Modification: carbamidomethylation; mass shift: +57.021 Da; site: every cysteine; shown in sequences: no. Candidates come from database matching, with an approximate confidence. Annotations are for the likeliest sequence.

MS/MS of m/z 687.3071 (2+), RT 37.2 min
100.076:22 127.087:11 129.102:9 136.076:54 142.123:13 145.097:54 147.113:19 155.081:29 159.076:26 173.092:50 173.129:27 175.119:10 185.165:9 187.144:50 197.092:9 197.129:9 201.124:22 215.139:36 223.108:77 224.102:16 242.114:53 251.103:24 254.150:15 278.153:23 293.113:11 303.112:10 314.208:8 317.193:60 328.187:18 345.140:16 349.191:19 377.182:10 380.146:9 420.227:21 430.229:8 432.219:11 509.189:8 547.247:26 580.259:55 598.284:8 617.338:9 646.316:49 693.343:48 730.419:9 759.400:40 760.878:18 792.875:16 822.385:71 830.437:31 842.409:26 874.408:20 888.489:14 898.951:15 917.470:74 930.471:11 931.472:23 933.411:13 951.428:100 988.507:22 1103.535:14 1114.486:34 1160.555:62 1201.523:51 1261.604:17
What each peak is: 147.113 (y1 +K), 278.153 (y2 +M), 349.191 (y3 +A), 420.227 (y4 +A), 580.259 (y5 +C), 693.343 (y6 +I), 822.385 (y7 +E), 951.428 (y8 +E), 1114.486 (y9 +Y), 1201.523 (y10 +S), 173.092 (b2 +AT), 129.102 (y1-H2O), 933.411 (y8-H2O), 155.081 (b2-H2O), 242.114 (b3-H2O), 145.097 (a2), 303.112 (internal-CAA), 380.146 (internal-SYE), 509.189 (internal-SYEE), 136.076 (imm Y)
Sequence: ATSYEEICAAMK, 0.99
Modified residues: only the fixed ones | Theoretical neutral mass: 1372.6003 Da | Share of listed intensity explained: 42% | Bonds covered: 10 of 11 | Source protein: Glyceraldehyde-3-phosphate dehydrogenase 1 (gap1, P49433) | Location: 253-264 | Organism: Synechocystis sp. | Observed mass: 1372.600 Da

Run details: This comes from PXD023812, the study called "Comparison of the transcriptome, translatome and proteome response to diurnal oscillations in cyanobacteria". The sample under study is from Synechocystis sp. PCC 6803 substr. GT-I. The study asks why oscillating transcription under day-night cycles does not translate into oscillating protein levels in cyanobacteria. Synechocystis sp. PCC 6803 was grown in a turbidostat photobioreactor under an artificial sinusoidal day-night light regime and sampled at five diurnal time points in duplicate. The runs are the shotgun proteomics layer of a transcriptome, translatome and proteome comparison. The sample: strain: PCC 6803 substrain GT-I; material: cells; medium: BG-11; setting: turbidostat photobioreactor, artificial day-night light regime, 7% CO2. Cleaved with trypsin. Acquired on Q Exactive HF with HCD.